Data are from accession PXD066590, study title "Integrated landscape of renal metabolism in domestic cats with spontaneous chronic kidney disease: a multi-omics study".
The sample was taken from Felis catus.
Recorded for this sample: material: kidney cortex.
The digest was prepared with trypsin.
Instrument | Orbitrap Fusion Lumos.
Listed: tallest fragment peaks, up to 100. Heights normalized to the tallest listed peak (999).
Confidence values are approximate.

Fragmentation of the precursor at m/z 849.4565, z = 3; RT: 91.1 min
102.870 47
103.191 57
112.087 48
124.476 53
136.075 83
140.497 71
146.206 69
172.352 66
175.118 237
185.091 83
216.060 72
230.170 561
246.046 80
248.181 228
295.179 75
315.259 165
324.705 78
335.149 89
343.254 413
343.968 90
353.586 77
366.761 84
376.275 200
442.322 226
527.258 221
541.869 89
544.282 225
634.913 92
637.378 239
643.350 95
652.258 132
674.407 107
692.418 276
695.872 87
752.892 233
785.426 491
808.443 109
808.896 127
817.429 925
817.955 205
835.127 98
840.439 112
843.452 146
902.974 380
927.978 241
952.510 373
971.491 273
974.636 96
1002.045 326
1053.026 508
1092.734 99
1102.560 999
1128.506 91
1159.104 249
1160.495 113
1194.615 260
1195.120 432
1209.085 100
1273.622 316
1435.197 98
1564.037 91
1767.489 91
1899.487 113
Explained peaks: immonium R-NH3 112.087 | immonium Y 136.075 | y(1) 175.118 | internal SP 185.091 | whole tag 230.170 | a(1) 315.259 | b(1) 343.254 | b(2) 442.322 | y(5)-NH3 527.258 | y(5) 544.282 | b(10)^2+ 637.378 | y(6) 643.350 | b(4)-H2O 674.407 | b(4) 692.418 | b(13)-NH3^2+ 785.426 | prec-H2O^3+ 843.452 | b(15)^2+ 902.974 | y(18)^2+ 927.978 | b(16)^2+ 952.510 | y(19)^2+ 971.491 | b(17)^2+ 1002.045 | y(20)^2+ 1053.026 | y(21)^2+ 1102.560 | y(12) 1273.622
Proposed peptide: (tmt)-IVYSPVAGTRPSESMVVPGNTR - probable, 90%
PTMs: a TMT 6/10/11-plex tag on the N-terminus
Molecular formula: C108[13C]4H185N30[15N]O34S
Error: -1.9 ppm
Matched intensity: 56%
Neutral mass: 2545.348 Da